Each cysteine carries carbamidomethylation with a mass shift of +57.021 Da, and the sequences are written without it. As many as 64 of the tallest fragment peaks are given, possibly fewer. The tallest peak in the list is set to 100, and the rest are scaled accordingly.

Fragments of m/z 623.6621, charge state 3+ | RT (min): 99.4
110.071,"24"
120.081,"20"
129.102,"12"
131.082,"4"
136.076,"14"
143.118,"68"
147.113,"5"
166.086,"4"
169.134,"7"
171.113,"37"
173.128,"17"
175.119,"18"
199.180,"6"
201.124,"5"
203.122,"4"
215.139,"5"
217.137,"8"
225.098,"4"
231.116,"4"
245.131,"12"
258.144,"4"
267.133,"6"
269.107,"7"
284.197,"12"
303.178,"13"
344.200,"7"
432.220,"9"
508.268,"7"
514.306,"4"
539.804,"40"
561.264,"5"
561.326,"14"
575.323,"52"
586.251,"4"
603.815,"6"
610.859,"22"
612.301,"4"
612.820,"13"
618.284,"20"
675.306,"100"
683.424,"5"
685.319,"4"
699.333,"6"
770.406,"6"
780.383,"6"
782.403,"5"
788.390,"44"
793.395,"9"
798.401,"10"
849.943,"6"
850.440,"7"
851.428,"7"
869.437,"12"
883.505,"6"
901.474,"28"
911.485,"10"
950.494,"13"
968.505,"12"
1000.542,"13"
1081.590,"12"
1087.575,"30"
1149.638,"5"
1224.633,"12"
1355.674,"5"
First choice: AVIMVMHSVLLGGEEQR, 99%
Theoretical neutral mass: 1867.9648 Da; Bonds covered: 14 of 16; Source protein: Retinal guanylyl cyclase 1 (GUCY2D, P55203); Residues: 246-262; Taxon: Bos taurus; Observed mass: 1867.964 Da
Annotated peaks:
175.119 → y_1
303.178 → y_2
432.220 → y_3
561.264 → y_4
618.284 → y_5
675.306 → y_6
788.390 → y_7
901.474 → y_8
1000.542 → y_9
1087.575 → y_10
1224.633 → y_11
612.820 → y_11++
1355.674 → y_12
793.395 → y_14++
849.943 → y_15++
171.113 → b_2
284.197 → b_3
514.306 → b_5
782.403 → b_7
869.437 → b_8
968.505 → b_9
1081.590 → b_10
603.815 → y_11-H2O++
851.428 → b_8-H2O
950.494 → b_9-H2O
143.118 → a_2
203.122 → int. MV-CO
217.137 → int. IM-CO
225.098 → int. HS
231.116 → int. MV
245.131 → int. IM
269.107 → int. MH
344.200 → int. VIM
110.071 → imm H
850.440 → y_15++ 13C

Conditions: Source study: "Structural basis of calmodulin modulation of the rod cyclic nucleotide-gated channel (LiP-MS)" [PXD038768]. The biological source of the sample is Bos taurus. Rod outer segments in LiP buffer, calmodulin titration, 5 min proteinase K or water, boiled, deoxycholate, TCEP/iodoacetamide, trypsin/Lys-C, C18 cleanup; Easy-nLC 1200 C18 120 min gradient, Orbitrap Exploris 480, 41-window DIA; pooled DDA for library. Sample details: material: rod outer segment membranes. Proteins were cut into peptides with trypsin. Fragmentation: HCD; instrument: Orbitrap Exploris 480.